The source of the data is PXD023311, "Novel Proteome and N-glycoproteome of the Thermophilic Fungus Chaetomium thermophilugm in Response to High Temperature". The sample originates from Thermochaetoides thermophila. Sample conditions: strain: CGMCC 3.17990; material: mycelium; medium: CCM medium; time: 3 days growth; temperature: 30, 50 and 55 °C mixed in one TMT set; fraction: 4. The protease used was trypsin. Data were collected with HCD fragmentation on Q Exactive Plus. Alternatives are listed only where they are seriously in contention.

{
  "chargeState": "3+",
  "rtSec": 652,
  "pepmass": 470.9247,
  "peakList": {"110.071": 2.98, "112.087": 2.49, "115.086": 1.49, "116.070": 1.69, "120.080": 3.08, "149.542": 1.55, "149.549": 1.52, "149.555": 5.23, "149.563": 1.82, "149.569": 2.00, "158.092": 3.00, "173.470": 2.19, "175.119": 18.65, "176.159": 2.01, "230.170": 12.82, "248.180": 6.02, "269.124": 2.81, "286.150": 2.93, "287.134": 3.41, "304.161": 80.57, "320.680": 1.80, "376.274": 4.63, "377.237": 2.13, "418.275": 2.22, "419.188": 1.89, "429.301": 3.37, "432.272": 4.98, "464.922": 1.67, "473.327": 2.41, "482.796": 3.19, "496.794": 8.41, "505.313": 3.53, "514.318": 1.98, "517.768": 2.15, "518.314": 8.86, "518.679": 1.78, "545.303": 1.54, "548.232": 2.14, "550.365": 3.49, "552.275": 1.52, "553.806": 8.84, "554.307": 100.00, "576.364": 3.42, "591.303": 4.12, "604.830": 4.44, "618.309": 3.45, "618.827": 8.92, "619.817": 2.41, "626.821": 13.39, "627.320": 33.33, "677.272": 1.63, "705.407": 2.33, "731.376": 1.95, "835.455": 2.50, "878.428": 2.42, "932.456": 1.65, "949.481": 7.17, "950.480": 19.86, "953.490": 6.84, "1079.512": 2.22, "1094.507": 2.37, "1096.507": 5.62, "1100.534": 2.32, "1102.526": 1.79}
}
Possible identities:
* (tmt)-FK(tmt)EEDER 0.99
Monoisotopic mass: 1409.7556 Da
Mass error: -2.4 ppm
Cleavages seen: 6 of 6
From protein: Heat shock protein 70-like protein (CTHT_0007430, G0RYP6)
Taxon: Chaetomium thermophilum
Precursor neutral mass: 1409.752 Da
Stretches of unproven order: none
Peaks accounted for: immonium R-NH3 at 112.087; immonium F at 120.080; y1-NH3 at 158.092; y1 at 175.119; whole tag at 230.170; y2-H2O at 286.150; y2-NH3 at 287.134; y2 at 304.161; b1 at 377.237; y3 at 419.188; b3^2+ at 432.272; precursor-H2O^3+ at 464.922; b4^2+ at 496.794; y6^2+ at 517.768; b5-H2O^2+ at 545.303; y4 at 548.232; b5^2+ at 554.307; b6^2+ at 618.827; y5 at 677.272; int K(tmt)EED at 731.376